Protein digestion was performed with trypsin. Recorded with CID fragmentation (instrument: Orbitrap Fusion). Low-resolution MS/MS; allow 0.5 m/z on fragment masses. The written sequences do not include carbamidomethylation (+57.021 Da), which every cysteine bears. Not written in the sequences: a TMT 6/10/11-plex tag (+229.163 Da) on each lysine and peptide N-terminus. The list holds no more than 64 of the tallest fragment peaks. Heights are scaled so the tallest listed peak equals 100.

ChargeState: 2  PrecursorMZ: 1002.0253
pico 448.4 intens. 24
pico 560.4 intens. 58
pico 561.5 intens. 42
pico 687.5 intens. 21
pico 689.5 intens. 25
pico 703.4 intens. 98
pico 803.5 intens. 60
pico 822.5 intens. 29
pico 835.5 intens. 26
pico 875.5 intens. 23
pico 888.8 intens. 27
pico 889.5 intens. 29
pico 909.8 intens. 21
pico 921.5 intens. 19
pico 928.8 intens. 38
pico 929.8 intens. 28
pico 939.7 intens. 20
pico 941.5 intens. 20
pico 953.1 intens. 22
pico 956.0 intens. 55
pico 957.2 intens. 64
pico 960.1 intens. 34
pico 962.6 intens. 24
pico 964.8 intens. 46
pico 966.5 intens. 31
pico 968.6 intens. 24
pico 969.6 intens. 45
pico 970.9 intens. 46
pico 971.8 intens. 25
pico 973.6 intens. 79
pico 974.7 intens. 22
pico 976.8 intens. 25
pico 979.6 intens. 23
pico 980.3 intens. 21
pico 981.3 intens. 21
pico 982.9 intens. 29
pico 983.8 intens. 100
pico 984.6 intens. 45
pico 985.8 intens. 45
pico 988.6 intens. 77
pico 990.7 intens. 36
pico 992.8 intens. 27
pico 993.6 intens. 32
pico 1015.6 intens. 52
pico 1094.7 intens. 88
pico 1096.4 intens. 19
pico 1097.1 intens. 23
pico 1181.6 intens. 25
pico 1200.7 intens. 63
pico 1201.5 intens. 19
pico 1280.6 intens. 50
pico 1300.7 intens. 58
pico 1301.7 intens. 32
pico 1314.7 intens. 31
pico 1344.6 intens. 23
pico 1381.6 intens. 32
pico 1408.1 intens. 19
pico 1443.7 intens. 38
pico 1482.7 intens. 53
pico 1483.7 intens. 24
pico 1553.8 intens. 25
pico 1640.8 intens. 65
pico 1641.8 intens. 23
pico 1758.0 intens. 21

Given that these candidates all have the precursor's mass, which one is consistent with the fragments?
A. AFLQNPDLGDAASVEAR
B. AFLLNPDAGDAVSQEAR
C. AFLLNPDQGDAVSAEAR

It's A: AFLQNPDLGDAASVEAR.

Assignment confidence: 99%
Fragment annotation:
703.4,y7
875.5,y9 +GD
988.6,y10 +L
1200.7,y12 +PD
1314.7,y13 +N
448.4,b2 +AF
689.5,b4 +LQ
803.5,b5 +N
1015.6,b7 +PD
1300.7,b10 +LGD
1758.0,b15
1301.7,b10+i